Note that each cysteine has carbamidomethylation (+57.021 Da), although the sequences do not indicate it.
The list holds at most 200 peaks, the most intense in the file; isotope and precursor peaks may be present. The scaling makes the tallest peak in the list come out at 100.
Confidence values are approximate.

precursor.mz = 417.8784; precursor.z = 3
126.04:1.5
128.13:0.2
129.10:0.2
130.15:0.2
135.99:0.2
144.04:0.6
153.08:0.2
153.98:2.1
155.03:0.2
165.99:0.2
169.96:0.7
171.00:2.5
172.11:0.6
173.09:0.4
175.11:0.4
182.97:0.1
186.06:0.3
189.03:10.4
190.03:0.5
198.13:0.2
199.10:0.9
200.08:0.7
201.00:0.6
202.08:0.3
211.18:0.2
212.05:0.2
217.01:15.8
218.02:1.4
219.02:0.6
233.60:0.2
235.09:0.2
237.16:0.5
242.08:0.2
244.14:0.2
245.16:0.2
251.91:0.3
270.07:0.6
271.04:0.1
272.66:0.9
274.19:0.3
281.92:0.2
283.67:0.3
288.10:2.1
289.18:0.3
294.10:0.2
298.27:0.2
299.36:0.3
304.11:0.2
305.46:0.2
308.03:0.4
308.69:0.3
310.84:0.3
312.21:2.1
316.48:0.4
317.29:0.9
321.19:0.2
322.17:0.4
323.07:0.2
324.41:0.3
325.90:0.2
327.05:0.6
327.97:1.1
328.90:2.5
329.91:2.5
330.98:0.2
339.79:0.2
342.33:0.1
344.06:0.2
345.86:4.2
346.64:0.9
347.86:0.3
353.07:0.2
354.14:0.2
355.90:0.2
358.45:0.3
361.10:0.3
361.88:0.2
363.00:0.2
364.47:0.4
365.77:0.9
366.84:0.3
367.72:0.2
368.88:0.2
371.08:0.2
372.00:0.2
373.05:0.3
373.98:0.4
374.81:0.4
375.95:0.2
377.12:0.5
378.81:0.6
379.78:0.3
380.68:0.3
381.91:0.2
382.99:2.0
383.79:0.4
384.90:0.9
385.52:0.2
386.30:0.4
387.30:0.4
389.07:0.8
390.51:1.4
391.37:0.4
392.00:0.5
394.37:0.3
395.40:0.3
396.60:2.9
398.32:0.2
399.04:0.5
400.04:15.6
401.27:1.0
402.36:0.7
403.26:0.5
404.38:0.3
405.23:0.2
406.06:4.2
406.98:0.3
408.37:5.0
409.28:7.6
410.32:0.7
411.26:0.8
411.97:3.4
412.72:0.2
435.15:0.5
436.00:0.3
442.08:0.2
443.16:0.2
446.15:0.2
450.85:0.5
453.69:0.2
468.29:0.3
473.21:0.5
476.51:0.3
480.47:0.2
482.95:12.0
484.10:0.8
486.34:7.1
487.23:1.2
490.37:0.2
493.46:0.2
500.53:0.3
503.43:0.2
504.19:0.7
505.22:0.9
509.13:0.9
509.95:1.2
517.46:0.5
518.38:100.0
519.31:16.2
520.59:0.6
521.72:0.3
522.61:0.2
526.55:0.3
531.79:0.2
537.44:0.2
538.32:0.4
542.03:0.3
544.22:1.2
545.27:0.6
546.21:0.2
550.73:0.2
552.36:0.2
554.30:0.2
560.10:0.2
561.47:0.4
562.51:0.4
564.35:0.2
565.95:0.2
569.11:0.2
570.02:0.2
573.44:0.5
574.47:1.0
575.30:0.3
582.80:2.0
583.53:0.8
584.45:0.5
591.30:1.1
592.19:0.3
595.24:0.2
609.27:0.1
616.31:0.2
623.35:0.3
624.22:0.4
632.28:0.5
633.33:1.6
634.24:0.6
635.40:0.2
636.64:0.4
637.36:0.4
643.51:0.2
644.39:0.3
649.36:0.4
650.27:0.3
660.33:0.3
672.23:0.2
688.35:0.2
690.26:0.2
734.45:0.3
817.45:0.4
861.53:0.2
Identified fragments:
  409.28 y8++
  482.95 y9++
  518.38 y10++
  582.80 y11++
  217.01 b2
  288.10 b3
  189.03 a2
  411.97 precursor-H2O+++
Likeliest peptide: SEAM[+15.9949]SSVAAKVR (confidence 90%)
Mods: oxidation on M4
Molecular formula: C50H90N16O19S
Theoretical neutral mass: 1250.6289 Da
Intensity explained: 52%
Backbone bonds with an ion: 4 of 11
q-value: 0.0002
From protein: NMDA receptor synaptonuclear signaling and neuronal migration factor (NSMF, Q6X4W1)
Protein's organism: Homo sapiens
Observed mass: 1250.613 Da
Stretches of unproven order: S5-R12

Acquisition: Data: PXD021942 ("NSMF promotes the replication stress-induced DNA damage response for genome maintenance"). Organism of origin: Homo sapiens. Recorded for this sample: strain: HEK293T; material: cell lysate; extract: FLAG-M2 immunoprecipitation, in-gel digest. Protease: trypsin. The mass spectrometer used was Orbitrap Fusion Lumos, with CID as the fragmentation method. Fragment tolerance: 0.5 m/z.